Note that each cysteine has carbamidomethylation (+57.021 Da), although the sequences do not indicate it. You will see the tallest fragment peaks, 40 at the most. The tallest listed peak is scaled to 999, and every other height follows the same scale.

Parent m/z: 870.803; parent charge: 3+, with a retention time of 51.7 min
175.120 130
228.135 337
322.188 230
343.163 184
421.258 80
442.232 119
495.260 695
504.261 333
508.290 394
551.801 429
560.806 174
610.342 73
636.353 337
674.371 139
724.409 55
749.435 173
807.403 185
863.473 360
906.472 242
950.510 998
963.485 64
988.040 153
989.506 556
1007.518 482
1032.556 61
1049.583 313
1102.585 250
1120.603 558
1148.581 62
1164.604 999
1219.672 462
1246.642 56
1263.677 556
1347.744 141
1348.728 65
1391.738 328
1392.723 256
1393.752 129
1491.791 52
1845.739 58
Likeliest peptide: LASHPTAEVTIVQVDVSNLQSVFR
Conf.: 0.99
Mods: none
Matched intensity: 93%
Taxon: Homo sapiens
Neutral mass: 2609.387 Da
Stretches of unproven order: L1-E8
Fragment ions:
175.120 130 y1
228.135 337 int. VQ
322.188 230 y2
343.163 184 int. QVD
421.258 80 y3
442.232 119 int. VQVD
495.260 695 b10-H2O++
504.261 333 b10++
508.290 394 y4
551.801 429 b11-H2O++
560.806 174 b11++
610.342 73 b12++
636.353 337 y5
674.371 139 b13++
724.409 55 ?
749.435 173 y6
807.403 185 b8
863.473 360 y7
906.472 242 b9
950.510 998 y8
963.485 64 ?
988.040 153 b19++
989.506 556 b10-H2O
1007.518 482 b10
1032.556 61 y9-NH3
1049.583 313 y9
1102.585 250 b11-H2O
1120.603 558 b11
1148.581 62 ?
1164.604 999 y10
1219.672 462 b12
1246.642 56 y11-NH3
1263.677 556 y11
1347.744 141 b13
1348.728 65 ?
1391.738 328 y12
1392.723 256 ?
1393.752 129 ?
1491.791 52 ?
1845.739 58 ?

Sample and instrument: The sample analysed here came from Homo sapiens. The experiment used HCD for fragmentation.